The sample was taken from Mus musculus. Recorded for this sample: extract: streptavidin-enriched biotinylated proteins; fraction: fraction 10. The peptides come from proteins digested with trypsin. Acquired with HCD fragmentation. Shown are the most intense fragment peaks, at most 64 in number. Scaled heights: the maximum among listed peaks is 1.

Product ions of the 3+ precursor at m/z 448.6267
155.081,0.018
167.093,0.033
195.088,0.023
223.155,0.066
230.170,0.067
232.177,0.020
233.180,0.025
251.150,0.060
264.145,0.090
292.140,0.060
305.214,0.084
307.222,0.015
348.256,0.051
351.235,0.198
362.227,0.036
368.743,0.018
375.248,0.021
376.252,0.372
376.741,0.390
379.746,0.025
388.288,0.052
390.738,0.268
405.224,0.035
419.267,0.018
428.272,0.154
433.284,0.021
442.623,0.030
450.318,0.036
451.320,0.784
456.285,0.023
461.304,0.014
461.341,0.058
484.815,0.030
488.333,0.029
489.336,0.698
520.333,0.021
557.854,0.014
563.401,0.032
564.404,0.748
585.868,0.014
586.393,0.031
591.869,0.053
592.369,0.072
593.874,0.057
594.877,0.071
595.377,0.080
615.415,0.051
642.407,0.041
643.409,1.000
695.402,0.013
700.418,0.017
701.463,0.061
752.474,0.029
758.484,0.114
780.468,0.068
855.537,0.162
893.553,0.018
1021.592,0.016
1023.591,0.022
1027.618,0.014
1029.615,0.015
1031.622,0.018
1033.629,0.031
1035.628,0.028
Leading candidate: [+304.2071]-ALPGHLK[+304.2071] (99%)
Formula: C50[13C]14H108N12[15N]4O14
Monoisotopic mass: 1342.8582 Da
Precursor mass error: +0.1 ppm
Matched intensity: 78%
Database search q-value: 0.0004
Measured neutral mass: 1342.858 Da
Order not fixed by the main ion series: none
Fragment assignments: 643.41 b4, 451.32 y1, 564.40 y2, 489.34 b2, 376.25 b1, 390.74 b5²⁺, 351.24 y3²⁺, 855.54 y5, 428.27 y5²⁺, 758.48 y4, 305.21 whole tag, 780.47 b5, 223.16 int HL-CO, 701.46 y3, 251.15 int HL, 292.14 int PGH, 461.34 a2, 348.26 a1, 615.42 a4, 405.22 int LPGH, 167.09 int GH-CO, 586.39 b3, 484.82 y6²⁺, 442.62 precursor-H2O³⁺, 752.47 a5, 379.75 y4²⁺, 195.09 int GH, 893.55 b6, 155.08 int PG